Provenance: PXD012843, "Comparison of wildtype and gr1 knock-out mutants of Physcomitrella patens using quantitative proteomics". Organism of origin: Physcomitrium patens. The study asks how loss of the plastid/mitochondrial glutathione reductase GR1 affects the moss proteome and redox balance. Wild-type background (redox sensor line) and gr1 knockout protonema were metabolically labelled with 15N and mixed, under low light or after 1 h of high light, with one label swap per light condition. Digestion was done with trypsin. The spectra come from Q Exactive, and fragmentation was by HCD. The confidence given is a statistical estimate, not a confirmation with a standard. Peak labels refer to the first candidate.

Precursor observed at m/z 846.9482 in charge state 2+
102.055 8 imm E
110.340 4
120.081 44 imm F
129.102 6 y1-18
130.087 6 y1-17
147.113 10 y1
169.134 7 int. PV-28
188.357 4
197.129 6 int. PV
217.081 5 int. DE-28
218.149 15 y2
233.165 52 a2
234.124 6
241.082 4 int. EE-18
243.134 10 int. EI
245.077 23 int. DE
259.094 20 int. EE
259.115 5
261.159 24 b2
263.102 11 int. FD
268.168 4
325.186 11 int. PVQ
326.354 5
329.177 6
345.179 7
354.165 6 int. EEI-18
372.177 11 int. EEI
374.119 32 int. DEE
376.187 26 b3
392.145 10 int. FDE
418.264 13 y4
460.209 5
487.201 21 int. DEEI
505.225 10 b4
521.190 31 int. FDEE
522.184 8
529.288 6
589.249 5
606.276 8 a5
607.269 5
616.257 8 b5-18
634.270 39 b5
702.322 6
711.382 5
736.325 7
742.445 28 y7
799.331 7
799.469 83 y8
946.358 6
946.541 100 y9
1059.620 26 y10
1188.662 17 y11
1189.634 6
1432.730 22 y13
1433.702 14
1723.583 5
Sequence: IFDEEIFGPVQSIAK
Estimated probability: 0.99
Mods: none
Molecular formula: C79H121N17O24
Mass error: +2.8 ppm
Explained intensity: 86%
Bonds covered: 10 of 14
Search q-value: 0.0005
Precursor neutral mass: 1691.882 Da
Residues the ladder does not order: I1-F2, P9-Q11, S12-I13